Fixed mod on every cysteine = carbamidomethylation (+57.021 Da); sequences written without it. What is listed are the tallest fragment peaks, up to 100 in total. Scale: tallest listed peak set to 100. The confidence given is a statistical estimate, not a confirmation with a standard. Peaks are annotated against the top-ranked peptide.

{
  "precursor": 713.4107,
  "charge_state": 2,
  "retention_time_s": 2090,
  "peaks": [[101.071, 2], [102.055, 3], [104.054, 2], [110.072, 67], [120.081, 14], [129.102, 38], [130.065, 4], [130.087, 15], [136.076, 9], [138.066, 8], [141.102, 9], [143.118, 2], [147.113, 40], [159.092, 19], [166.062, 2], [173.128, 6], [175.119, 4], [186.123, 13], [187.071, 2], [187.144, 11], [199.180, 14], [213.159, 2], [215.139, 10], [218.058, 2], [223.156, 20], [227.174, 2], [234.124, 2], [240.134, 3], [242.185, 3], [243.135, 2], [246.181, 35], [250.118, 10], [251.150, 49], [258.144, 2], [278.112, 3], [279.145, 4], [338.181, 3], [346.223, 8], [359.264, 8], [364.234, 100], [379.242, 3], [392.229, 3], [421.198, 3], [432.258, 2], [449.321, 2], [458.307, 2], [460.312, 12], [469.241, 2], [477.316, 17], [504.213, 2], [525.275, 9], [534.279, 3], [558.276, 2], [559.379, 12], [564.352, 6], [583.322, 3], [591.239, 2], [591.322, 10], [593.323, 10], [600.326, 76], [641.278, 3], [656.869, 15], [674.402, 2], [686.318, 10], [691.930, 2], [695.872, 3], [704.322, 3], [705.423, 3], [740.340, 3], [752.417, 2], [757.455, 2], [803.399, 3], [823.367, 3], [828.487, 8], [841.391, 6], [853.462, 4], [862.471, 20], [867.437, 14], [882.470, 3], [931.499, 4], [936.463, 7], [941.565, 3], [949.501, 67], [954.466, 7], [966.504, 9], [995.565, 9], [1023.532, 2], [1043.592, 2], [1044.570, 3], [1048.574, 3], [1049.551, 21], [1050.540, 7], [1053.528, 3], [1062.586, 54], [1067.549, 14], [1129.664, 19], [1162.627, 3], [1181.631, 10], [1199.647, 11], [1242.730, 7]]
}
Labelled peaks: 147.113 y1 +K, 246.181 y2 +V, 359.264 y3 +I, 460.312 y4 +T, 559.379 y5 +V, 674.402 y6 +D, 862.471 y8 +GM, 949.501 y9 +S, 1062.586 y10 +L, 1199.647 y11 +H, 600.326 y11(2+), 656.869 y12(2+) +L, 227.174 b2 +IL, 364.234 b3 +H, 477.316 b4 +L, 564.352 b5 +S, 752.417 b7 +GM, 867.437 b8 +D, 966.504 b9 +V, 1067.549 b10 +T, 534.279 b10(2+), 129.102 y1-H2O, 130.087 y1-NH3, 931.499 y9-H2O, 1044.570 y10-H2O, 1181.631 y11-H2O, 591.322 y11-H2O(2+), 346.223 b3-H2O, 1049.551 b10-H2O, 525.275 b10-H2O(2+), 1162.627 b11-H2O, 199.180 a2, 449.321 a4, 187.144 int TI-CO, 213.159 int IV, 215.139 int TI, 223.156 int LH-CO, 240.134 int LSG-H2O, 251.150 int LH, 258.144 int LSG, 338.181 int HLS, 104.054 M immonium, 110.072 H immonium
Best match: ILHLSGMDVTIVK 99%
Modifications: none
Protein match: Acylglycerol kinase, mitochondrial (AGK, Q53H12)
Residues whose order the peaks leave open: G6-M7

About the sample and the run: The sample is from Homo sapiens. Recorded for this sample: run type: fraction series; strain: Hep3B; material: cells; health: hepatocellular carcinoma; method: Q Exactive, data-dependent LC-MS/MS; fraction: fraction 17. Fragmentation mode: HCD.